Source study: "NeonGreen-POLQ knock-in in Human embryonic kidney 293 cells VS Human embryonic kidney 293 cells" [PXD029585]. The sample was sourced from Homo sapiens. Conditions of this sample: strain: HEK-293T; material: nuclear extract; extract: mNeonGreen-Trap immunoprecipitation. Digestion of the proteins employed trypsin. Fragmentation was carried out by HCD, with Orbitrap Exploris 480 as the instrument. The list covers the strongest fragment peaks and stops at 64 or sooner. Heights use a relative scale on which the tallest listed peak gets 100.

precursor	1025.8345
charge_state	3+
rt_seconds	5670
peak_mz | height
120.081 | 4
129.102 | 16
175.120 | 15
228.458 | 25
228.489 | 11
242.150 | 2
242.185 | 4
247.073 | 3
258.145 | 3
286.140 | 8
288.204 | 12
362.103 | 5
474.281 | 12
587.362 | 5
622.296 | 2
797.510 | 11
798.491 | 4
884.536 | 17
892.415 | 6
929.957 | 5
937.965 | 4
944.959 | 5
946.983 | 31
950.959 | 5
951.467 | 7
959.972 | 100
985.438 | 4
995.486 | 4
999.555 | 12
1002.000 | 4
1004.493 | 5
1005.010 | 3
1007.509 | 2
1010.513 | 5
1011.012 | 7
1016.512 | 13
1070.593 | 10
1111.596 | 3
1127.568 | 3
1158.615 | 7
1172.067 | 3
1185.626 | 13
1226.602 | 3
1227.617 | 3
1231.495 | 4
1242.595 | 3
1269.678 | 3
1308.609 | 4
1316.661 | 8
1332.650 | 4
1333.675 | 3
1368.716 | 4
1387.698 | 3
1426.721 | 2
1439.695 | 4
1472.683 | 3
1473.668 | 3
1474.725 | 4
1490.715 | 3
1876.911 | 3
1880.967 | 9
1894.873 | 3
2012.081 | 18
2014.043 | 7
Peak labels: y1 (175.120), b2 (242.185), y2 (288.204), internal DMD (362.103), y3 (474.281), y4 (587.362), y6 (797.510), y7 (884.536), y8 (999.555), precursor-CH4SO³⁺ (1004.493), y9 (1070.593), b10 (1127.568), y10 (1185.626), b11 (1242.595), y11 (1316.661), y12 (1387.698), y13 (1474.725)
Putative peptide: KIPLM[+15.9949]NGEEVDMDLSAMDADSPLLWIR [weak] / KIPLMNGEEVDM[+15.9949]DLSAMDADSPLLWIR [weak]
Too few site-determining ions to place the modification firmly.
Protein: Transcription initiation factor TFIID subunit 2 (TAF2, Q6P1X5)
Position in protein: 603-629
Species: Homo sapiens
Observed mass: 3074.482 Da